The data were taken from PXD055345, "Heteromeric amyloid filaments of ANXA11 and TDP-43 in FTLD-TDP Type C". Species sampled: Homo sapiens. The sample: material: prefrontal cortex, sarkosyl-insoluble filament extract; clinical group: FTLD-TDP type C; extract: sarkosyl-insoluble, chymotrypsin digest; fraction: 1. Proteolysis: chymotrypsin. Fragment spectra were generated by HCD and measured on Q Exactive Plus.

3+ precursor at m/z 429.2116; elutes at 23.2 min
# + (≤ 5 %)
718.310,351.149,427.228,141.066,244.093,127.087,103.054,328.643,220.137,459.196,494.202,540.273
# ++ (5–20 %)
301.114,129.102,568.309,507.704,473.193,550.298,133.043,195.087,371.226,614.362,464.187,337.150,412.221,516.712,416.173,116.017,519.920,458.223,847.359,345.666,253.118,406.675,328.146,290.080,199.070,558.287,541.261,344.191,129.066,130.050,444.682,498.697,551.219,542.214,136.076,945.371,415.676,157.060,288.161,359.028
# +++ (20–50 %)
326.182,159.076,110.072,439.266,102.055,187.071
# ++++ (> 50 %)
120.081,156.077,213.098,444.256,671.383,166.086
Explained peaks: y1 at 156.077, y2 at 213.098, y3 at 326.182, y4 at 439.266, y4++ at 220.137, y5 at 568.309, b2++ at 129.102, b5 at 558.287, b7 at 847.359, y2-H2O at 195.087, y5-H2O at 550.298, b4-NH3 at 412.221, b5-H2O at 540.273, b5-NH3 at 541.261, b6-NH3++ at 351.149, imm E at 102.055, imm H at 110.072, imm C(cam) at 133.043
Peptide matches:
#1 KKGDEC[+57.0215]ELLGH (confidence 99%)
PTMs: carbamidomethylation on C6; Chemical formula: C53H88N16O19S; Monoisotopic mass: 1284.6132 Da; Error: -0.2 ppm; Backbone bonds with an ion: 7 of 10; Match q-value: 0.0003; Taxon: Homo sapiens; Precursor neutral mass: 1284.613 Da; Cleavage: one end was not made by the enzyme